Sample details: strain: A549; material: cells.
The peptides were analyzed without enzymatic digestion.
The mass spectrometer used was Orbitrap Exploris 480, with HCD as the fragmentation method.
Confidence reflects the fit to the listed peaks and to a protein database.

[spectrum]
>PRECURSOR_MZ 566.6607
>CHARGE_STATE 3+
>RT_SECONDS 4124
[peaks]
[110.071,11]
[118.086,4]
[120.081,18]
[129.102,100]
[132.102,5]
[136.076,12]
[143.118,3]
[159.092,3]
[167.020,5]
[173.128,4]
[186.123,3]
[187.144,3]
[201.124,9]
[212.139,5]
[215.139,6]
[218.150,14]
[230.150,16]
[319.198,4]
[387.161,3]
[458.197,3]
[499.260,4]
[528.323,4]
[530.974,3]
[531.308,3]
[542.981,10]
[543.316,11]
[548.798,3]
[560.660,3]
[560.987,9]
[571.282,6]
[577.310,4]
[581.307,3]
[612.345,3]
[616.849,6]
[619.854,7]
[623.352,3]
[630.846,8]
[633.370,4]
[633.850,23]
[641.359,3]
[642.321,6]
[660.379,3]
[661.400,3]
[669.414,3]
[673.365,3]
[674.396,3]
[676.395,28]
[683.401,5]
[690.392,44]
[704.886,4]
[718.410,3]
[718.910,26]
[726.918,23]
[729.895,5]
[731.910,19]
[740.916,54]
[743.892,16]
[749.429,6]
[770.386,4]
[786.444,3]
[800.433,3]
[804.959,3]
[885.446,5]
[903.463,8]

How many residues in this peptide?
The peptide has 16 residues.

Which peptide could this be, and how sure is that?
DRDAIAQAVRGLITKA, 0.99

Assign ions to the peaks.
218.150 [y2 +KA], 319.198 [y3 +T], 528.323 [y15^3+], 387.161 [b3 +DRD], 458.197 [b4 +A], 571.282 [b5 +I], 642.321 [b6 +A], 770.386 [b7 +Q], 548.798 [b10^2+ +AVR], 577.310 [b11^2+ +G], 633.850 [b12^2+ +L], 690.392 [b13^2+ +I], 740.916 [b14^2+ +T], 804.959 [b15^2+ +K], 201.124 [y2-NH3], 731.910 [b14-H2O^2+], 560.660 [prec-H2O^3+], 560.987 [prec-NH3^3+]